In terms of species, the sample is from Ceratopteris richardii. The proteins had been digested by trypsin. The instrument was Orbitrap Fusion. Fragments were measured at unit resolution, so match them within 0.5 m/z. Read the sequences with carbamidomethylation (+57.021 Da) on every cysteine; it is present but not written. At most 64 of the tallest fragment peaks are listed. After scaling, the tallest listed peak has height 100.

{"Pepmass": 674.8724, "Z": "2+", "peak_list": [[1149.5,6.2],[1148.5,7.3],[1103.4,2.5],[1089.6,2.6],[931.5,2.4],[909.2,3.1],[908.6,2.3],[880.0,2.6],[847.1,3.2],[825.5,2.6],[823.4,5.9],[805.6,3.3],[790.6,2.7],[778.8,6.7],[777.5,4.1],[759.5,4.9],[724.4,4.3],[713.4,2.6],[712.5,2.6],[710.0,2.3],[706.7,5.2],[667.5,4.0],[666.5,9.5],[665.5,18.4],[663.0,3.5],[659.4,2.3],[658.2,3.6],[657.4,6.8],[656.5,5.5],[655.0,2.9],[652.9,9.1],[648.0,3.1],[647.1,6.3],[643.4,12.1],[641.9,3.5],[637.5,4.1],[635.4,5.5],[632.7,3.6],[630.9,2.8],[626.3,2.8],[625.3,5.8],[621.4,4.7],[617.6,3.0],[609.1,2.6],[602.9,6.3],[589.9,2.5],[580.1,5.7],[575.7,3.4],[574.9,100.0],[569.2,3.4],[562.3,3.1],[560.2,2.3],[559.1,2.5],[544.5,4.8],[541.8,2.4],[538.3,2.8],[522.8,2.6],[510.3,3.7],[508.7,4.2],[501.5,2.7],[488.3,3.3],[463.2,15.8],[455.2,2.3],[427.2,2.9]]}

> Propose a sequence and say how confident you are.
VTPEVVAEYTLK 0.99

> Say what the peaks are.
427.2 → b4
574.9 → y10^2
625.3 → b6
626.3 → b6 M+1
665.5 → precursor-H2O^2
724.4 → y6
823.4 → y7
825.5 → b8
1089.6 → b10
1148.5 → y10
1149.5 → y10 M+1

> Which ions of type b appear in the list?
b4, b6, b8 and b10.

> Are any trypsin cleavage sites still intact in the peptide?
No, none.

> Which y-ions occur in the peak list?
y6, y7 and y10.

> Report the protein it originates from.
Fructose-bisphosphate aldolase (KP509_10G074300, A0A8T2U2Q9), residues 276 to 287.